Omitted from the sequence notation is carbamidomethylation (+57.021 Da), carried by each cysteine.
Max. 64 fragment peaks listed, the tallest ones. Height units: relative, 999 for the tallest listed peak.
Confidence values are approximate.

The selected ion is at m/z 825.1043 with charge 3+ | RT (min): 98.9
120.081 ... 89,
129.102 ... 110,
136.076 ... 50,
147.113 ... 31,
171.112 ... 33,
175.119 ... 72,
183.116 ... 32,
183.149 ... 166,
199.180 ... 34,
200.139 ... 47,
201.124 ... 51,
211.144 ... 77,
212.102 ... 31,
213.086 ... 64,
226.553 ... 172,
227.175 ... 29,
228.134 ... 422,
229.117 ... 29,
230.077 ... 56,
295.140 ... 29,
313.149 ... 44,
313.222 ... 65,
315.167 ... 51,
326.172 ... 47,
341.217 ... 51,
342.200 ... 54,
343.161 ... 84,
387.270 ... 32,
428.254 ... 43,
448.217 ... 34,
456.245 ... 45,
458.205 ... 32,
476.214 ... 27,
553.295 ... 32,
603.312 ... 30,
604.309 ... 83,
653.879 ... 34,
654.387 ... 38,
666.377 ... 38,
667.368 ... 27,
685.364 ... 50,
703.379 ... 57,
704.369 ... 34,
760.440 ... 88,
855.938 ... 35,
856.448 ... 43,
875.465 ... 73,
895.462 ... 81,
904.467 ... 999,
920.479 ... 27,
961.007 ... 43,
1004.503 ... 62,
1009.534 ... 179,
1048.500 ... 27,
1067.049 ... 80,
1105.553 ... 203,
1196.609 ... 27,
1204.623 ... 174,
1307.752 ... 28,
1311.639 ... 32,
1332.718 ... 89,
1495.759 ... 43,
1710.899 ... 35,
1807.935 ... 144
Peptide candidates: {"GGLLDPIPGGTYKVTEDMLEVLR": "almost certain, 99%"}
Formula: C110H181N27O35S
Calculated mass: 2472.2934 Da
Precursor error: -0.9 ppm
Explained intensity: 75%
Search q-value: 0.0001
Taxon: Fervidobacterium pennivorans
Observed mass: 2472.291 Da
Fragment ions:
120.081 ... 89 "?",
129.102 ... 110 "?",
136.076 ... 50 "immonium Y",
147.113 ... 31 "?",
171.112 ... 33 "internal-GL",
175.119 ... 72 "y(1)",
183.116 ... 32 "?",
183.149 ... 166 "internal-PI-CO",
199.180 ... 34 "internal-LL-CO",
200.139 ... 47 "a(3)",
201.124 ... 51 "internal-VT",
211.144 ... 77 "internal-PI",
212.102 ... 31 "internal-PGG",
213.086 ... 64 "internal-DP",
226.553 ... 172 "?",
227.175 ... 29 "internal-LL",
228.134 ... 422 "b(3)",
229.117 ... 29 "internal-LD",
230.077 ... 56 "?",
295.140 ... 29 "?",
313.149 ... 44 "internal-PGGT",
313.222 ... 65 "a(4)",
315.167 ... 51 "?",
326.172 ... 47 "internal-LDP",
341.217 ... 51 "b(4)",
342.200 ... 54 "internal-LLD",
343.161 ... 84 "?",
387.270 ... 32 "y(3)",
428.254 ... 43 "?",
448.217 ... 34 "?",
456.245 ... 45 "b(5)",
458.205 ... 32 "?",
476.214 ... 27 "internal-PGGTY",
553.295 ... 32 "b(6)",
603.312 ... 30 "?",
604.309 ... 83 "internal-PGGTYK",
653.879 ... 34 "?",
654.387 ... 38 "?",
666.377 ... 38 "b(7)",
667.368 ... 27 "?",
685.364 ... 50 "?",
703.379 ... 57 "?",
704.369 ... 34 "?",
760.440 ... 88 "y(6)",
855.938 ... 35 "y(15)^2",
856.448 ... 43 "?",
875.465 ... 73 "y(7)",
895.462 ... 81 "y(16)-H2O^2",
904.467 ... 999 "y(16)^2",
920.479 ... 27 "?",
961.007 ... 43 "y(17)^2",
1004.503 ... 62 "y(8)",
1009.534 ... 179 "y(18)^2",
1048.500 ... 27 "?",
1067.049 ... 80 "y(19)^2",
1105.553 ... 203 "y(9)",
1196.609 ... 27 "?",
1204.623 ... 174 "y(10)",
1307.752 ... 28 "?",
1311.639 ... 32 "?",
1332.718 ... 89 "y(11)",
1495.759 ... 43 "?",
1710.899 ... 35 "?",
1807.935 ... 144 "y(16)"

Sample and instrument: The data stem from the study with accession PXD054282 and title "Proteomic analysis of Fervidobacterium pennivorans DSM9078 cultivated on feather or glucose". Source organism: Fervidobacterium pennivorans DSM 9078. Experimental condition: strain: DSM 9078; genome: CP003260. Cleaved with trypsin. Acquisition was done on Orbitrap Exploris 480.